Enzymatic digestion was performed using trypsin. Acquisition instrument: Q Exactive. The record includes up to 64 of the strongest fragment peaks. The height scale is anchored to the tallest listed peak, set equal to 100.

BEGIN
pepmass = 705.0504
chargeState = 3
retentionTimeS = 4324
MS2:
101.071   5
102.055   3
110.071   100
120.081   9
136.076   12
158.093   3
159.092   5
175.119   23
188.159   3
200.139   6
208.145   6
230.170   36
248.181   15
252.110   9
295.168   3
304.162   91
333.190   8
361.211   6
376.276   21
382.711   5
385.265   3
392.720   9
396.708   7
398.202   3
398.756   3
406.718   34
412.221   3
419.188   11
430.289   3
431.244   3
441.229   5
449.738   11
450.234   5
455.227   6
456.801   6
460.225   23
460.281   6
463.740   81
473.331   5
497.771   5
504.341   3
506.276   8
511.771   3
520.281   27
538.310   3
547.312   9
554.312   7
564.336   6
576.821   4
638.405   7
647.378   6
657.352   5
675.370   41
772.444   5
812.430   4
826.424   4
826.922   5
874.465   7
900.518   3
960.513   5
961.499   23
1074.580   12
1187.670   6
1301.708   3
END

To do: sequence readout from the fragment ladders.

The precursor ion (m/z 705.0504, charge 3+) has a neutral mass of 2112.129 Da.

Take water plus a proton (19.018) as the start and read the y series from the C-terminus:
y1 175.119: +156.101 = R
y2 304.162: +129.043 = E
y3 419.188: +115.026 = a gap consistent with D
y(n) 874.465: +455.277 = an open gap
y(n) 961.499: +87.034 = S
y(n) 1074.580: +113.081 = L/I
y(n) 1187.670: +113.090 = L/I
y(n) 1301.708: +114.038 = N
The last y ion falls 811.43 short of MH+, which corresponds to an open gap

In the b series, reading runs from the N-terminus and begins at a proton (1.007):
b1 361.211: +360.204 = M with the terminal +229.16
b2 460.281: +99.070 = V
b3 547.312: +87.031 = S
b4 675.370: +128.058 = Q
b5 812.430: +137.060 = H

From these steps alone: (tmt)-MVSQHNLLS[gap 455.277][gap 115.026]ER. Mass does not tell L from I, so L stands for either.

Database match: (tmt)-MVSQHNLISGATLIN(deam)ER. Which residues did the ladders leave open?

GATLI weighs 455.274, for the gap of 455.277.
N(deam) weighs 115.027, for the gap of 115.026.
Total: 2112.120 Da calculated, 2112.129 Da from the precursor.

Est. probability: 0.99
Annotation: 101.071 [immonium Q], 102.055 [immonium E], 110.071 [immonium H], 158.093 [y1-NH3], 175.119 [y1], 230.170 [tag ion], 252.110 [HN internal], 304.162 [y2], 361.211 [b1], 398.202 [b5-NH3(2+)], 406.718 [b5(2+)], 419.188 [y3], 455.227 [b6-NH3(2+)], 460.281 [b2], 463.740 [b6(2+)], 511.771 [b7-NH3(2+)], 520.281 [b7(2+)], 547.312 [b3], 576.821 [b8(2+)], 647.378 [a4], 675.370 [b4], 812.430 [b5], 874.465 [y8], 961.499 [y9], 1074.580 [y10], 1187.670 [y11], 1301.708 [y12]